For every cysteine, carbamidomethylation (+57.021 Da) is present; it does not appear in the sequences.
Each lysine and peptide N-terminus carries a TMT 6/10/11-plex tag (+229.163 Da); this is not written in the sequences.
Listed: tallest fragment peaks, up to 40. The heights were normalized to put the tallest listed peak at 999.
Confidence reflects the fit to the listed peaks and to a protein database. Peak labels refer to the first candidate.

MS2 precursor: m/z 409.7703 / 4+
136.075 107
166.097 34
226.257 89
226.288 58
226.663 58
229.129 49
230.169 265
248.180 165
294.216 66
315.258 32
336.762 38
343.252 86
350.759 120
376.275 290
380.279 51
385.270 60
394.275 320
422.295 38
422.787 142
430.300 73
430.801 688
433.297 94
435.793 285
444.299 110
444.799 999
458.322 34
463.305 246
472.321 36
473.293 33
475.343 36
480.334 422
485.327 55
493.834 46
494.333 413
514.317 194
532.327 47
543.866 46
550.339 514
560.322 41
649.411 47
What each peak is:
cleaved tag	230.169
b1++	294.216
b2++	350.759
y1	376.275
b3-H2O++	385.270
b3++	394.275
b4-H2O++	435.793
b4++	444.799
y2	463.305
b5-H2O++	485.327
b5++	494.333
y3-H2O	532.327
b6++	543.866
y3	550.339
y4	649.411
Leading candidate: KISTVVSSK
Conf.: 0.99
Close rivals: none
Molecular formula: C65[13C]12H137N14[15N]3O20
Calculated monoisotopic mass: 1635.0539 Da
Explained intensity: 58%
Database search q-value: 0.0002
Protein match: Signal recognition particle 14 kDa protein (SRP14, P37108)
Position in protein: 66-74
Protein's organism: Homo sapiens
Neutral mass: 1635.052 Da
Order taken from the database: none

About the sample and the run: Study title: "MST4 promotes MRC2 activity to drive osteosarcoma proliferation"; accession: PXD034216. Source species: Homo sapiens. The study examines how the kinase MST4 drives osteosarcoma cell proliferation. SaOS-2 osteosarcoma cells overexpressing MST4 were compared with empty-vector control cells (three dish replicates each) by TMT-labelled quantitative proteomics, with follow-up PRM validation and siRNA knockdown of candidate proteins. Recorded for this sample: strain: SaOS-2; material: osteosarcoma cells; tmt mix: MST4 overexpression and empty vector control, three replicates each. Proteins were proteolysed with trypsin. Data were collected with HCD fragmentation on Orbitrap Fusion.